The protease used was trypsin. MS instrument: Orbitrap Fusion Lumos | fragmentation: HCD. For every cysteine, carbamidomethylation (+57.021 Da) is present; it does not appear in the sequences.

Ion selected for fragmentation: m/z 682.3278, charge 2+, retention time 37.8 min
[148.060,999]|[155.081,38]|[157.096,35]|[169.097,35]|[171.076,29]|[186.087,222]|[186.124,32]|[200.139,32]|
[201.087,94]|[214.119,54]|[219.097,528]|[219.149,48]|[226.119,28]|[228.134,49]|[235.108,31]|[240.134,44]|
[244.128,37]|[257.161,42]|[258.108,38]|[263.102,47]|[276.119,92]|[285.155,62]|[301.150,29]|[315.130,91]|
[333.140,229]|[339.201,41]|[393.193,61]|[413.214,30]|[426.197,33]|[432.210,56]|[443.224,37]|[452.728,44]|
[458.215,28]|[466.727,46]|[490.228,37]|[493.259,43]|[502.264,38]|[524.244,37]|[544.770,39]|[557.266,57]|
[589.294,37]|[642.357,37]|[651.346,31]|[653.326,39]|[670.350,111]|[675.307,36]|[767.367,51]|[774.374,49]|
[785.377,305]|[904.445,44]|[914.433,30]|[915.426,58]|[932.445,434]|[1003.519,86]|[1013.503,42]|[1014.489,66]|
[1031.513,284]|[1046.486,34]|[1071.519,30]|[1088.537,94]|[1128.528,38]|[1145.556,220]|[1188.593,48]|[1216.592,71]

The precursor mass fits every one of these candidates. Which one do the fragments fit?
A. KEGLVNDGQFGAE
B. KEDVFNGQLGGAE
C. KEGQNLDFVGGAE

Best fit: C

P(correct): 99%
Peak labels:
ion	m/z
y1	148.060
y2	219.097
b8	932.445
b7	785.377
b9	1031.513
y4	333.140
internal GQ	186.087
b11	1145.556
b6	670.350
b10	1088.537
y2-H2O	201.087
y3	276.119
y4-H2O	315.130
a9	1003.519
b12	1216.592
b9-NH3	1014.489
internal VGGA	285.155
b7^2	393.193
b8-NH3	915.426
b5	557.266
y5	432.210
internal VGG	214.119
b7-H2O	767.367
internal NL	228.134
a12	1188.593
internal DF	263.102
b8^2	466.727
b2-H2O	240.134
a8	904.445
b9-H2O	1013.503
b10^2	544.770
b6-NH3	653.326
b11-NH3	1128.528
y3-H2O	258.108
b4	443.224
internal NLDF	490.228
a6	642.357
internal VG	157.096
b4-NH3	426.197
internal NL-CO	200.139
internal DF-CO	235.108
b8-H2O	914.433
internal GQNL	413.214
b8-NH3^2	458.215